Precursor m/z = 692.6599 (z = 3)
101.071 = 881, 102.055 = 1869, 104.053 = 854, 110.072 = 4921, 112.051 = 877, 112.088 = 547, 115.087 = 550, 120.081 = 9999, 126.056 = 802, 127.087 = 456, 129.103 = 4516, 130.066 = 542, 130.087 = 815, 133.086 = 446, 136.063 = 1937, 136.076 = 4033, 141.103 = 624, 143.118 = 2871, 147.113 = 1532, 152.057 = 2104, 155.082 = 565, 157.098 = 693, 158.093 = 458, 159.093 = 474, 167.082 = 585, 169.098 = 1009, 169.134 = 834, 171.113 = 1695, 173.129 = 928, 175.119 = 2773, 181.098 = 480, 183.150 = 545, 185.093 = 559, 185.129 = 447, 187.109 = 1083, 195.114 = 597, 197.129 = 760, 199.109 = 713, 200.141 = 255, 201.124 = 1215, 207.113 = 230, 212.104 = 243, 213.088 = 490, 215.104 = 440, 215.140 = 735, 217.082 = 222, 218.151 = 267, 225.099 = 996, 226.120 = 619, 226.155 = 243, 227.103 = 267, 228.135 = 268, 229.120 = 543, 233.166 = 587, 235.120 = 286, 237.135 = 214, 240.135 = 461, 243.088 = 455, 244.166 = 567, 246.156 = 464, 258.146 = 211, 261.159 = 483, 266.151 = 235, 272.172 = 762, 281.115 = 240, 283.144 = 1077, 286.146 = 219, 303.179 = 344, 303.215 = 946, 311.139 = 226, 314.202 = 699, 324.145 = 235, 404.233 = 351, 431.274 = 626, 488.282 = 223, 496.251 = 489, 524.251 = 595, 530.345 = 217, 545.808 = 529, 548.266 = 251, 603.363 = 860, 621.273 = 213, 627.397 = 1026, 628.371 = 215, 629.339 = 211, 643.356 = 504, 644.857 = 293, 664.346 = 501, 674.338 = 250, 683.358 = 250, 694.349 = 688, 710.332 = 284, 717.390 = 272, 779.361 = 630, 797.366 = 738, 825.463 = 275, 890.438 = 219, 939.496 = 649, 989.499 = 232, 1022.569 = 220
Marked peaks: 110.07 is imm H | 129.10 is y1-H2O | 143.12 is a2 | 102.06 is imm E | 171.11 is b2 | 147.11 is y1 | 627.40 is y5 | 303.22 is y2 | 101.07 is imm Q | 130.09 is y1-NH3 | 797.37 is b7 | 314.20 is y5++ | 939.50 is y8-H3PO4 | 779.36 is b7-H2O | 431.27 is y3 | 524.25 is b5 | 112.09 is imm R-NH3 | 496.25 is a5 | 159.09 is imm W | 710.33 is b6 | 825.46 is y7-H3PO4 | 530.35 is y4
Candidate sequences:
  GLESHWSIENES(+79.97)PVQRK: highly likely
Modifications: phosphorylation on S12; Calculated mass: 2074.9473 Da; Mass error: +5.1 ppm; Explained intensity: 33%; Bonds covered: 9 of 16; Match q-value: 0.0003; Protein: NTF2 domain-containing protein (NCU09259, Q7SF51); Protein positions: 531-547; Taxon: Neurospora crassa; Observed mass: 2074.958 Da

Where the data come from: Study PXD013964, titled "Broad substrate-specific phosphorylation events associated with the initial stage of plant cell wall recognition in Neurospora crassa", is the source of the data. Organism: Neurospora crassa. Sample conditions: strain: FGSC 2489; genotype: wild type; medium: Vogel's salts, pre-grown on 2% sucrose; treatment: D-galacturonic acid + L-rhamnose; dose: 1 mM each; time: 2 minute; extract: IMAC phosphopeptide enrichment. Digest: trypsin. The mass spectrometer was Q Exactive.